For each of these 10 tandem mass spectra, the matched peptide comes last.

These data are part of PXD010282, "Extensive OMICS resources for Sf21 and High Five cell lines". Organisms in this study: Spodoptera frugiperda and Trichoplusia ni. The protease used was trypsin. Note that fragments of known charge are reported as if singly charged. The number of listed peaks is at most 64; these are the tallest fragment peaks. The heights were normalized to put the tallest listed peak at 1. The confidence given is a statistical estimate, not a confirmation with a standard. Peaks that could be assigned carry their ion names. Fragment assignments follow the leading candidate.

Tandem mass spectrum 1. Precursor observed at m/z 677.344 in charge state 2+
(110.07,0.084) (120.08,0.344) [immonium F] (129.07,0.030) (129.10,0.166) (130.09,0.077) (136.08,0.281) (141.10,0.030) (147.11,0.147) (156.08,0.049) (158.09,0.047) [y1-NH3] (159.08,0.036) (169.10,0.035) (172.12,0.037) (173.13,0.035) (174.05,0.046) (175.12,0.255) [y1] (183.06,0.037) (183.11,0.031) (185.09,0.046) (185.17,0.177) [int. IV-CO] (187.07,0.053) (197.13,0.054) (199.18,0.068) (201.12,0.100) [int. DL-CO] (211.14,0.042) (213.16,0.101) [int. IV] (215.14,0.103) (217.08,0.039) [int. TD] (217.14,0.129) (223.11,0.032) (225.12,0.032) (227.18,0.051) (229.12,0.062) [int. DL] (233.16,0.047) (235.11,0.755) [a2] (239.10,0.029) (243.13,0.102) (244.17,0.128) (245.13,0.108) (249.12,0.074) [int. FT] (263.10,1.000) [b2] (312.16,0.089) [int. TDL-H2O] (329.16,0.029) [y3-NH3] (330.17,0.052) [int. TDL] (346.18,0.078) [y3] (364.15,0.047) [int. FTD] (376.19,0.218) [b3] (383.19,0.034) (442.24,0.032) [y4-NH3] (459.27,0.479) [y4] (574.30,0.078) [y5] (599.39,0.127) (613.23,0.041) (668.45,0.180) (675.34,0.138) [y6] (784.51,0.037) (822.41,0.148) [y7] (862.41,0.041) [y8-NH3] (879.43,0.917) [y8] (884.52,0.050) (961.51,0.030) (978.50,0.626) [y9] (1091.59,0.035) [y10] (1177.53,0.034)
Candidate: DFIVGFTDLGNR (secure, 99%)

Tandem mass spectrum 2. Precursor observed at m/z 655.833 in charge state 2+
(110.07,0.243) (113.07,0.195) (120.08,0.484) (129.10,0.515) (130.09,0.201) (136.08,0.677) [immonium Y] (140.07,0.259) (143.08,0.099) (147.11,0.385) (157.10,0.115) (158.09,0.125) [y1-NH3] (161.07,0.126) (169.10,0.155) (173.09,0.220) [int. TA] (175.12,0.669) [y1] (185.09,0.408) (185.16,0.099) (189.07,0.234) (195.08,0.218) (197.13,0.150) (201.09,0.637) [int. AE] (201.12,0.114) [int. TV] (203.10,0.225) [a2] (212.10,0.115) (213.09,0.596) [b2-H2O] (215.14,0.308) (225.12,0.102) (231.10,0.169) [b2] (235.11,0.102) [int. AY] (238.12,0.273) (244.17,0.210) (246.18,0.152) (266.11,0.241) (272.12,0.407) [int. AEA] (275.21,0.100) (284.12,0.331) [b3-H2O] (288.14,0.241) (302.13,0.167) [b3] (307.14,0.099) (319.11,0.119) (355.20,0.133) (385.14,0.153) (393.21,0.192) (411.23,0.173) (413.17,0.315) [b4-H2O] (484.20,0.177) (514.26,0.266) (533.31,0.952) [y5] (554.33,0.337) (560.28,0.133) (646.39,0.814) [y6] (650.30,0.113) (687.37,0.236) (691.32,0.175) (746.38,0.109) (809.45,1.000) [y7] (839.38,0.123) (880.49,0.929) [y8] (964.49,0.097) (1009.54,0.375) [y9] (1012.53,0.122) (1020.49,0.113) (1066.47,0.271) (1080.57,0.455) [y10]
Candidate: ETAEAYLGTTVR (secure, 99%)

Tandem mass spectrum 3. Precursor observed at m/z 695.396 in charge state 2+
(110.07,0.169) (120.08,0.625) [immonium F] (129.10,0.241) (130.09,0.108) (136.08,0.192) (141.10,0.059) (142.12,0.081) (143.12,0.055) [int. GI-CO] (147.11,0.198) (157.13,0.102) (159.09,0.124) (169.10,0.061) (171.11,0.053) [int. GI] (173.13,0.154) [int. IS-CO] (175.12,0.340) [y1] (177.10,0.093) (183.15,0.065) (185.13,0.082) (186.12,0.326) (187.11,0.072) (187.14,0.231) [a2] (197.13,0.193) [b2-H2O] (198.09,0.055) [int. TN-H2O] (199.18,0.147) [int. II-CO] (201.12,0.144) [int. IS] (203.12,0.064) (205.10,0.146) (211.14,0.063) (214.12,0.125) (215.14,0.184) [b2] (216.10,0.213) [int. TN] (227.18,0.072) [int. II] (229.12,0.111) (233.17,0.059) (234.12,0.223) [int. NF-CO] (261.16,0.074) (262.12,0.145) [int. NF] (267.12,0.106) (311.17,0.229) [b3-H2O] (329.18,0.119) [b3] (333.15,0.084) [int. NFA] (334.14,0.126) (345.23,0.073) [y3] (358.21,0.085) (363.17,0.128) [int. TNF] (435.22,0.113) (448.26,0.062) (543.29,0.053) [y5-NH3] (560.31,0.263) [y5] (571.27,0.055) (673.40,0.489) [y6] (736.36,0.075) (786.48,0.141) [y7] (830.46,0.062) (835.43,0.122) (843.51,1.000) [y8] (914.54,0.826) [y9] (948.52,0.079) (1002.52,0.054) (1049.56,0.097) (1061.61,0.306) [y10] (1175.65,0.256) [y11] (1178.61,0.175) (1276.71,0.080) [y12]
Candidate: ITNFAGIISQGLR (secure, 99%)

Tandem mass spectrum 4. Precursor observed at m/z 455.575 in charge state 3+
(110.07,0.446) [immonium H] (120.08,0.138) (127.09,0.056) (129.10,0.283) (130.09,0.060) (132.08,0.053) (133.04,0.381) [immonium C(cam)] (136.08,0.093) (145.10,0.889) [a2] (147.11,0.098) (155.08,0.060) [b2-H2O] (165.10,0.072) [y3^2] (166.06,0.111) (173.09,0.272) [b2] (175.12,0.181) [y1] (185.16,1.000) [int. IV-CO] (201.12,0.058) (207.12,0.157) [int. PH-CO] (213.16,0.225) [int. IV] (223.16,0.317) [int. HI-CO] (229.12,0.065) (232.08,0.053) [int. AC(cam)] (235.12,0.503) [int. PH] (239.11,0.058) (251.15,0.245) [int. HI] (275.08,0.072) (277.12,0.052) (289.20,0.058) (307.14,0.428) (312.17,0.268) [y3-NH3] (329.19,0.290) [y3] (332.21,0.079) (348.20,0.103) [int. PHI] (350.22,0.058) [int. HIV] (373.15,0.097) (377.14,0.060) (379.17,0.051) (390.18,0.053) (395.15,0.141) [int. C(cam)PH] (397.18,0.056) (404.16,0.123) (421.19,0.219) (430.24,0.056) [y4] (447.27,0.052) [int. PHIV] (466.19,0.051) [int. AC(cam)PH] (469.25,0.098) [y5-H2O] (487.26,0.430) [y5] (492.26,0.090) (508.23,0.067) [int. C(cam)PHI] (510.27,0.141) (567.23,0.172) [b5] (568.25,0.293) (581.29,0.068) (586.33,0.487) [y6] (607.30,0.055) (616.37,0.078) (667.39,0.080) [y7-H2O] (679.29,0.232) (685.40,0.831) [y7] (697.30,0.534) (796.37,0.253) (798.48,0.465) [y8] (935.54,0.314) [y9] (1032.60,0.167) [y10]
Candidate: TAC(cam)PHIVVGTPGR (secure, 99%)

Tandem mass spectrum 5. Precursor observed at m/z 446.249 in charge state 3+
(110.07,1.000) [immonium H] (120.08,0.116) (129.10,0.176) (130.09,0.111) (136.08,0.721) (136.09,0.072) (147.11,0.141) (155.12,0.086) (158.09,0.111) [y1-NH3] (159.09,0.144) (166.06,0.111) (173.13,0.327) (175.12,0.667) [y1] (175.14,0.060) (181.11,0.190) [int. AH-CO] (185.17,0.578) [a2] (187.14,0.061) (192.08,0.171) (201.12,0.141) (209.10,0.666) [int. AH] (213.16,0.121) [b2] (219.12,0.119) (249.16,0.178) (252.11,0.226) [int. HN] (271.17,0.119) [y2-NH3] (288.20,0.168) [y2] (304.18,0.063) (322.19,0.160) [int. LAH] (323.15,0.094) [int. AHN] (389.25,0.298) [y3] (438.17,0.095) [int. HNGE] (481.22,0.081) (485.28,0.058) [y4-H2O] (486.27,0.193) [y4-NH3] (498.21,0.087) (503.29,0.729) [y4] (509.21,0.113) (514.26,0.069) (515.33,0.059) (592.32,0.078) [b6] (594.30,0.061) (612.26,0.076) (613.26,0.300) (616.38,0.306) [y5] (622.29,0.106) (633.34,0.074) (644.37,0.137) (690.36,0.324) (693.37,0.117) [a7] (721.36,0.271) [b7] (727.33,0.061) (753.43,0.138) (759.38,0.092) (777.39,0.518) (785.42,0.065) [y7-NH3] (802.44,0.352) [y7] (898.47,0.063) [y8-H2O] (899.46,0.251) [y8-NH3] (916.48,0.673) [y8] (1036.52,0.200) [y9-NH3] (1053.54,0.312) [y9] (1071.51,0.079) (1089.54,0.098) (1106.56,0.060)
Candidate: VLAHNGEINTLR (secure, 99%)

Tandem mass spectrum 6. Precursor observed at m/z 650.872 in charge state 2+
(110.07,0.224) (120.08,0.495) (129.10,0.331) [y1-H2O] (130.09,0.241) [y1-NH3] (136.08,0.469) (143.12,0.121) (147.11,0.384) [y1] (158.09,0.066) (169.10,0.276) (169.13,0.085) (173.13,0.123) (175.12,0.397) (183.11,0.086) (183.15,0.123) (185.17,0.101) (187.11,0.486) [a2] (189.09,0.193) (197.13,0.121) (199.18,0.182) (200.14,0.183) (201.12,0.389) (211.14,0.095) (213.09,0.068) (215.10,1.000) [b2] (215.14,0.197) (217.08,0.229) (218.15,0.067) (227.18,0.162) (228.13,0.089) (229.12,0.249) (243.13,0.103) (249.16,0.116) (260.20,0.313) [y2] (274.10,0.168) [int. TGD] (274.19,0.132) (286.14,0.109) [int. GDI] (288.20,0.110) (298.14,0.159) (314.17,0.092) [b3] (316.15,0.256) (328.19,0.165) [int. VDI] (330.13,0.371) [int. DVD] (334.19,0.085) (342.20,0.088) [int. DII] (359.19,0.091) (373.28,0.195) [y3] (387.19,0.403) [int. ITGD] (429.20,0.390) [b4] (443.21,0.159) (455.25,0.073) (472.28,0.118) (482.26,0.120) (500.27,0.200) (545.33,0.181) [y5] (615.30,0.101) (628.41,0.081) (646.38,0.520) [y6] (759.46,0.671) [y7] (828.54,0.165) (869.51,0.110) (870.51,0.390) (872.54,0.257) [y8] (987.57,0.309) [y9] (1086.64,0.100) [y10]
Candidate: VDVDIITGDILK (secure, 99%)

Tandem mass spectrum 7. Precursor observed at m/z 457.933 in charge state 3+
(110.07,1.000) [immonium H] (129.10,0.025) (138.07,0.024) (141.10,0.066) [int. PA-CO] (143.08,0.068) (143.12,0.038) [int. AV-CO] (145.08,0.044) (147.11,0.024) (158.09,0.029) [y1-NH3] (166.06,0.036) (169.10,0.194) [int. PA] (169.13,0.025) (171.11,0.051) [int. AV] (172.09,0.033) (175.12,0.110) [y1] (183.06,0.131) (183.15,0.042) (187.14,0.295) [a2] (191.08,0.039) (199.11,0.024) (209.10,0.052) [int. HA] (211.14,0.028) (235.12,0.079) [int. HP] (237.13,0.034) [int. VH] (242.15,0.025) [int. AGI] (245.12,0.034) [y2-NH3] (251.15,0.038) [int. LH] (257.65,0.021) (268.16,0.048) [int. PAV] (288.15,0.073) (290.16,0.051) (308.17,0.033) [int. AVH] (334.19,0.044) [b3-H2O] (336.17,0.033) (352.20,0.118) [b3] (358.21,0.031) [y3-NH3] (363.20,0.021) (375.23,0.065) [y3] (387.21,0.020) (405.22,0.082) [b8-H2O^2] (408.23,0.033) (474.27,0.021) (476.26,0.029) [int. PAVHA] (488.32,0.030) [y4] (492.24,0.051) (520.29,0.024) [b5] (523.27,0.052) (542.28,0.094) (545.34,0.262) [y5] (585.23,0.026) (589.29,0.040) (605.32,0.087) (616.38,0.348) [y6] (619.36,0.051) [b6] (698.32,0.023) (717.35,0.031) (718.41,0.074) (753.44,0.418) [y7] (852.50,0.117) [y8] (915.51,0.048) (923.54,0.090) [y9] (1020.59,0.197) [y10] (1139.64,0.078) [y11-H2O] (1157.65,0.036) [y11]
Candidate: TLHPAVHAGILSR (secure, 99%)

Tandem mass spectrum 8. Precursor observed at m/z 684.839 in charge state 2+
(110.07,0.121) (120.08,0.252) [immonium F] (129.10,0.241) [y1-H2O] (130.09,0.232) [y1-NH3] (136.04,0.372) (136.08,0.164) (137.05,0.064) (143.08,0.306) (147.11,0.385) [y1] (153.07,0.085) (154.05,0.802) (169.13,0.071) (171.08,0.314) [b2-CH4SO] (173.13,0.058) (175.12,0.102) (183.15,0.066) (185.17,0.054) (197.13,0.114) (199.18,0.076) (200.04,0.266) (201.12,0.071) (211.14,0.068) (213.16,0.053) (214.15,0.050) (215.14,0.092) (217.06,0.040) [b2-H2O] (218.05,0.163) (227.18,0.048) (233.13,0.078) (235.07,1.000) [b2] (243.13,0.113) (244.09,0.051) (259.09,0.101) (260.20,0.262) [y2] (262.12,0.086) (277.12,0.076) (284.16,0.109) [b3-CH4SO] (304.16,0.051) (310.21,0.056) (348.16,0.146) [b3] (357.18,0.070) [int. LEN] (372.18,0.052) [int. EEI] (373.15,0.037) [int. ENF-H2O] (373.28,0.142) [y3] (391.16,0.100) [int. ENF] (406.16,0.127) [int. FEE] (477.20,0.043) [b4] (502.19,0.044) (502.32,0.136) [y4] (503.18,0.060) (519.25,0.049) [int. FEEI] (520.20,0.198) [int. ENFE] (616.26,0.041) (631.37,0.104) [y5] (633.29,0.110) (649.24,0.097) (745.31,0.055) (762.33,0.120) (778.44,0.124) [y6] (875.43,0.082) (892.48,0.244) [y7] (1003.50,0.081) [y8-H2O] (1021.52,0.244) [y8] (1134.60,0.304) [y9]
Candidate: SM(ox)LENFEEIIK (secure, 99%)

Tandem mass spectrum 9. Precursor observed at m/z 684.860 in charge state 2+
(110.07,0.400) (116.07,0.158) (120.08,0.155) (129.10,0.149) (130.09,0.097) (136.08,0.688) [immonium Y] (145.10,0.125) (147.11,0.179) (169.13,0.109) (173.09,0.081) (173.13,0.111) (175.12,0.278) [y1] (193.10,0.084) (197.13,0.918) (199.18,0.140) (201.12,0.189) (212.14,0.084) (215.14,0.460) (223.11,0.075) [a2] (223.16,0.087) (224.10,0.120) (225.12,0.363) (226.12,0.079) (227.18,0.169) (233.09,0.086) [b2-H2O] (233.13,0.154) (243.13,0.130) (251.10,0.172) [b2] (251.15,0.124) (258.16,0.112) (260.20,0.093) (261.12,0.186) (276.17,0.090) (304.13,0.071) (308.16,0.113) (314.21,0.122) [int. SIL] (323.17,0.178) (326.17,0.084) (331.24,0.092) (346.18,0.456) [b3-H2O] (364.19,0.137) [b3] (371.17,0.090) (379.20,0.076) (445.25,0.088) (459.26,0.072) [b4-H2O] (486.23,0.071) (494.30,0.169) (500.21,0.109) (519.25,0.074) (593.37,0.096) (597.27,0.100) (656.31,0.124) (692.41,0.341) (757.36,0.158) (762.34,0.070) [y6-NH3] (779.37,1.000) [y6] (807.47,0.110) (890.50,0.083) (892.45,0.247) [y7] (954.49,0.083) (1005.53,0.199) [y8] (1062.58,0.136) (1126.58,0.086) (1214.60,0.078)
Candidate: YSILLPTYNER (probable, 85%); or another sequence or form (outside chance, 15%)

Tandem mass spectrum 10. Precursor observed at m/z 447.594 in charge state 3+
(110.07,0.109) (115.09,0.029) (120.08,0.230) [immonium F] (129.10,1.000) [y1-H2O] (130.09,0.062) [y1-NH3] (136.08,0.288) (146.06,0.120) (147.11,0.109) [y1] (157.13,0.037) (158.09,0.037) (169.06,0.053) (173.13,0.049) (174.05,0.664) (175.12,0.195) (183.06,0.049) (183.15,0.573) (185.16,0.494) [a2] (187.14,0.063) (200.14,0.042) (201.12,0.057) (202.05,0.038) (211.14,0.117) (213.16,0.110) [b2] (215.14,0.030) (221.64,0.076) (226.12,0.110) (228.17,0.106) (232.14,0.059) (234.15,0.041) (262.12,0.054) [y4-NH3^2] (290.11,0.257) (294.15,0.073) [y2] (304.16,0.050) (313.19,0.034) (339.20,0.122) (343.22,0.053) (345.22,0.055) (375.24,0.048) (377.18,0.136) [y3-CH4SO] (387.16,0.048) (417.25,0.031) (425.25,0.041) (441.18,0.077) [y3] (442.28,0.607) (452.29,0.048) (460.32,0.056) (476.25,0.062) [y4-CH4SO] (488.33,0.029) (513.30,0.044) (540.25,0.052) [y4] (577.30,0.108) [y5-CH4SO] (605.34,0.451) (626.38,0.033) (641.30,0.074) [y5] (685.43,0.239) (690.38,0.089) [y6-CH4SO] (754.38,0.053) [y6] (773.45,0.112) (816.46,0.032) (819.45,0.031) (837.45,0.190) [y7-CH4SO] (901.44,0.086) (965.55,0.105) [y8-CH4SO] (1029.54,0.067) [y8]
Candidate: VIVKFLTVM(ox)M(ox)K (secure, 99%)